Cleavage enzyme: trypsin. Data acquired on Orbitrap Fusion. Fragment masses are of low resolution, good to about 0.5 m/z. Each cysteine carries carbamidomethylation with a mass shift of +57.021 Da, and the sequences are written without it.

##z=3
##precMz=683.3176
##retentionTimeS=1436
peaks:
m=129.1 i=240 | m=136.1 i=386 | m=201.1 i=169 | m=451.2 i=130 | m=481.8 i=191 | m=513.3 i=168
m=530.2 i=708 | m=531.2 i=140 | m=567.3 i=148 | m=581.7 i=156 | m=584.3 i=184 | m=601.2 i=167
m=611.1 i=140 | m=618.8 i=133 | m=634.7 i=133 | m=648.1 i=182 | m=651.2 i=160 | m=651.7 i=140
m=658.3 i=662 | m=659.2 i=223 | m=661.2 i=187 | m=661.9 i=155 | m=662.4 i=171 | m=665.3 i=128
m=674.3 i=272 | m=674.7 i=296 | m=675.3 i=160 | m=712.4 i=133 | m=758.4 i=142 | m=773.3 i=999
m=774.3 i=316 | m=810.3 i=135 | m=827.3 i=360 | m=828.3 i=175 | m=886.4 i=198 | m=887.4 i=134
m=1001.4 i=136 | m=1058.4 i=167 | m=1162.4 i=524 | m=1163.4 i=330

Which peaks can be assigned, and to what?
530.2,y(4)
601.2,y(5) +A
658.3,y(6) +G
773.3,y(7) +D
886.4,y(8) +I
1001.4,y(9) +D
1058.4,y(10) +G
611.1,y(11)(2+) +Y
513.3,b(5)
584.3,b(6) +A
712.4,b(7) +Q
827.3,b(8) +D
1162.4,b(11) +YGD
581.7,b(11)(2+)
567.3,b(6)-NH3
810.3,b(8)-NH3
136.1,imm. Y
531.2,y(4) isotope
659.2,y(6) isotope
774.3,y(7) isotope
828.3,b(8) isotope
887.4,y(8) isotope
1163.4,b(11) isotope

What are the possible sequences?
KGQAQAQDYGDIDGAPEER 99%

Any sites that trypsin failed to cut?
Total missed: 1 (after K1).

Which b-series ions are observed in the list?
b5, b6, b7, b8 and b11.

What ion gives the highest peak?
The peak at m/z 773.3 is assigned to y(7), which represents the last 7 residues (DGAPEER), charge 1+.

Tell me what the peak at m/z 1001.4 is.
The peak at m/z 1001.4 is the ion y(9), which here means the last 9 residues (DIDGAPEER), charge 1+.